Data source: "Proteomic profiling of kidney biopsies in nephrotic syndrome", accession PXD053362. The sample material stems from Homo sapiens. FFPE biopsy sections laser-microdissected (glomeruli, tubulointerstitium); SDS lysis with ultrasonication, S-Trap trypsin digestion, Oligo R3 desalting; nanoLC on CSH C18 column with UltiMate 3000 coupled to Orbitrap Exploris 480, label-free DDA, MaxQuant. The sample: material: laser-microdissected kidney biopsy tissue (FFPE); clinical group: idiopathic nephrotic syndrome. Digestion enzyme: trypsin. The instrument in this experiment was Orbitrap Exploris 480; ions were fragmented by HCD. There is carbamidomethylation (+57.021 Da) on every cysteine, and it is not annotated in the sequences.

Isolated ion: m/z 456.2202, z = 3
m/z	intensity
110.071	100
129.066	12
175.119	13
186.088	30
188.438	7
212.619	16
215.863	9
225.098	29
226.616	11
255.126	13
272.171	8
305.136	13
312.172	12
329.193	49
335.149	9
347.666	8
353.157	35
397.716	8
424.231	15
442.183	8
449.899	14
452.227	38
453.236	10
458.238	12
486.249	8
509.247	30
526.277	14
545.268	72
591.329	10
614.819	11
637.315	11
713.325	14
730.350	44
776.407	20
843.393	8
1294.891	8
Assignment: HSQVGQGQSEGPR
Chance of being right: 99%
Alternatives: none in contention
PTMs: none
Formula: C54H87N21O21
Mass error: +0.2 ppm
Share of listed intensity explained: 76%
Bond coverage: 11 of 12
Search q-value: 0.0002
From protein: Filaggrin (FLG, P20930)
Protein positions: 2546-2558
Species: Homo sapiens
Observed mass: 1365.639 Da
Specificity: one end was not made by the enzyme
Residues the ladder does not order: H1-S2
Peak annotations: 110.071 = H immonium, 175.119 = y1+, 186.088 = internal-GQ, 225.098 = b2+, 226.616 = b4++, 255.126 = b5++, 272.171 = y2+, 312.172 = y3-NH3+, 329.193 = y3+, 335.149 = b3-H2O+, 347.666 = b7++, 353.157 = b3+, 424.231 = a4+, 452.227 = b4+, 458.238 = y4+, 509.247 = b5+, 545.268 = y5+, 637.315 = b6+, 713.325 = y7-NH3+, 730.350 = y7+